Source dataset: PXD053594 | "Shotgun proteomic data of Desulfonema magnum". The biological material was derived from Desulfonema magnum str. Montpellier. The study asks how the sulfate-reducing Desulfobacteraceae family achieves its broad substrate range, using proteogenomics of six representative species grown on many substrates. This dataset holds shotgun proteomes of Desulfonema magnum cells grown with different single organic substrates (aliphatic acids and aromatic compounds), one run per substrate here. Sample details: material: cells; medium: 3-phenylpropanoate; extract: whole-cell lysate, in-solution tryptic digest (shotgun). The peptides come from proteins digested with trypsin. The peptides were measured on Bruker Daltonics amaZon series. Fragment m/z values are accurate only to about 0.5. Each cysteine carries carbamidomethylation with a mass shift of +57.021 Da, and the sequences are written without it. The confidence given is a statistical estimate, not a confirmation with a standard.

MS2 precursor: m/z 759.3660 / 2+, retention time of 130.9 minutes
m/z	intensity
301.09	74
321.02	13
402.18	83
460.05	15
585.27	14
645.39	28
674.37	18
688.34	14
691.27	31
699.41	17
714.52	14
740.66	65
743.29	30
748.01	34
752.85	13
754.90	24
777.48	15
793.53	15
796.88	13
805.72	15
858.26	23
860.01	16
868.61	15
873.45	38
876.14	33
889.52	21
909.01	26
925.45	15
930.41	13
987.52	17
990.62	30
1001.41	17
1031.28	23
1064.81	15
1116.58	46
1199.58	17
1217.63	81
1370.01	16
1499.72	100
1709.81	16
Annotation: y3 (301.09), y4 (402.18), y6 (645.39), y8 (889.52), y9 (990.62), b8 (873.45), b9 (987.52), b10 (1116.58), b11 (1217.63), b11-H2O (1199.58)
Likeliest peptide: DDALITMLNETPGK - strong
Modifications: none
Molecular formula: C64H108N16O24S
Precursor error: -17.7 ppm
Matched intensity: 39%
Bonds covered: 6 of 13
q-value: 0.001
Protein: Formylmethanofuran dehydrogenase subunit E domain-containing protein (dnm_057640, A0A975BQA2)
Neutral mass: 1516.717 Da
Stretches of unproven order: D1-I5, M7-L8, P12-K14